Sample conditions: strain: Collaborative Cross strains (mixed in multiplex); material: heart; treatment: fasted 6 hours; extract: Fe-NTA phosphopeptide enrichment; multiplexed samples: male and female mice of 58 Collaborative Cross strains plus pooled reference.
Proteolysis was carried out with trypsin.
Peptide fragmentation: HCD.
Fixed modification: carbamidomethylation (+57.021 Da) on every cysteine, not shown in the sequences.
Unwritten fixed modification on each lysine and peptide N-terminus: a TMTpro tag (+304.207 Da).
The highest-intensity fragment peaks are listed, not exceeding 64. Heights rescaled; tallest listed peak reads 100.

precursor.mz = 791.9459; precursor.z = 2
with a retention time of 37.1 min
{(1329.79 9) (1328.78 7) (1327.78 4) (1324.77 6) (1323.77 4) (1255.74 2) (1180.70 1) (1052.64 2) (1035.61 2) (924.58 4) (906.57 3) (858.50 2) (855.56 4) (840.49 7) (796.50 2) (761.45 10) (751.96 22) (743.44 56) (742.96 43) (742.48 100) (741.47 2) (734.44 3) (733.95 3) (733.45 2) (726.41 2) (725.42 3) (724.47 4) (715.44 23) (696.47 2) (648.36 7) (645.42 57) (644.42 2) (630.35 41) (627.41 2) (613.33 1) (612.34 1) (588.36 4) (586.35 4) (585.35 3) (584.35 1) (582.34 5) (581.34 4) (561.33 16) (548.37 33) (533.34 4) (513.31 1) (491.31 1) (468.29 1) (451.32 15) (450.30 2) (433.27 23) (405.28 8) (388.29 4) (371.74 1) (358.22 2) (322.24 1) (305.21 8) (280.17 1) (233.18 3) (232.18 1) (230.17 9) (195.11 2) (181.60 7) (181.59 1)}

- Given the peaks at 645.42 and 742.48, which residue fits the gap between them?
  The difference is 97.06, which corresponds to proline (P), residue mass 97.05.

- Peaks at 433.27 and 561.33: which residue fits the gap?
  The difference is 128.06, which corresponds to glutamine (Q), residue mass 128.06.

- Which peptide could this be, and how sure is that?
  QQS[Phospho]LPPPK [0.99]

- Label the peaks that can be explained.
  PP internal = 195.11; whole tag = 305.21; y4++ = 371.74; a1 = 405.28; b1 = 433.27; y1 = 451.32; a2 = 533.34; y2 = 548.37; b2 = 561.33; y3-H2O = 627.41; b3-H3PO4 = 630.35; y3 = 645.42; y4-H2O = 724.47; y4 = 742.48; p-H3PO4++ = 742.96; b4-H3PO4 = 743.44; b5-H3PO4 = 840.49; y5 = 855.56; y6-H3PO4 = 924.58; y7-H3PO4 = 1052.64

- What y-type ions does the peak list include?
  y1, y2, y3, y4 and y5.

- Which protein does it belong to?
  LIM and calponin homology domains-containing protein 1 (Limch1, Q3UH68), residues 491 to 498.

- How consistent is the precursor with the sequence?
  Theoretical m/z 791.9461; mass error -0.3 ppm.

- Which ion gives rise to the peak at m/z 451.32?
  m/z 451.32: y1, the last residue (K), charge 1+.